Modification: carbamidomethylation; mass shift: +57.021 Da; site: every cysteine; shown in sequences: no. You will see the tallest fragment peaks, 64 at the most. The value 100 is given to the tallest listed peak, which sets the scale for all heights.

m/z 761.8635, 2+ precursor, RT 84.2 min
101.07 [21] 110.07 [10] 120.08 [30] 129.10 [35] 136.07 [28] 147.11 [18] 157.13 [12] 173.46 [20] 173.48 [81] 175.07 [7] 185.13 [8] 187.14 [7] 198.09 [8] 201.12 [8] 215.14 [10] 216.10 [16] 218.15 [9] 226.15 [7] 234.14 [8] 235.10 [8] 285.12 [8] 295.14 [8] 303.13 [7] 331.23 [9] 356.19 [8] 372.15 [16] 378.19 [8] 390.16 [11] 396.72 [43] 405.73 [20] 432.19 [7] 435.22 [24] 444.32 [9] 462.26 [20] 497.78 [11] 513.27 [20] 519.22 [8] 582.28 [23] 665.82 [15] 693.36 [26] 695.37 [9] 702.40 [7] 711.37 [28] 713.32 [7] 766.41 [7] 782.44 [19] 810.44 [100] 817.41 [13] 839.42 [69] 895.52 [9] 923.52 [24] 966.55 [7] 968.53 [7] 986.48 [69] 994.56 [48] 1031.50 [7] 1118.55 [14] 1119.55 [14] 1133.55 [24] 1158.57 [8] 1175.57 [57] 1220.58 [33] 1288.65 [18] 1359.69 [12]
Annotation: 147.11 = y1 +K, 234.14 = y2 +S, 378.19 = y4 +GS, 435.22 = y5 +G, 582.28 = y6 +F, 695.37 = y7 +L, 839.42 = y9 +GS, 986.48 = y10 +F, 1133.55 = y11 +F, 1220.58 = y12 +S, 175.07 = b2 +SS, 303.13 = b3 +Q, 390.16 = b4 +S, 129.10 = y1-H2O, 665.82 = y13-H2O^2, 285.12 = b3-H2O, 372.15 = b4-H2O, 519.22 = b5-H2O, 101.07 = imm. Q, 120.08 = imm. F
Candidates:
- SSQSFFGSLFGGSSK: 99%
Modifications: none
Formula: C68H99N17O23
Calculated mass: 1521.7100 Da
Precursor mass error: +1.6 ppm
Matched intensity: 35%
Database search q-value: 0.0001
Neutral mass: 1521.712 Da
Likely also present: RAEGVPTVIAIGSDVDEEILAK (3+), giving 218.15 = y2, 331.23 = y3, 444.32 = y4, 513.27 = b5, 711.37 = b7, 810.44 = b8, 923.52 = b9, 994.56 = b10, 1118.55 = y10, 1175.57 = y11, 1288.65 = y12, 1359.69 = y13

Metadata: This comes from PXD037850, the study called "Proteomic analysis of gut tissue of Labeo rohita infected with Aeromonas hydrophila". Biological source: Labeo rohita. SDS lysis, FASP trypsin digestion, C18 tip cleanup; 1 ug peptides on Easy-nLC 1200 with Orbitrap Fusion, 120 min gradient, DDA, label-free quantification. Sample conditions: material: intestine tissue; treatment: vehicle (PBS injection); time: 48 hours post infection. Enzyme: trypsin. Acquisition details: instrument Orbitrap Fusion, fragmentation HCD.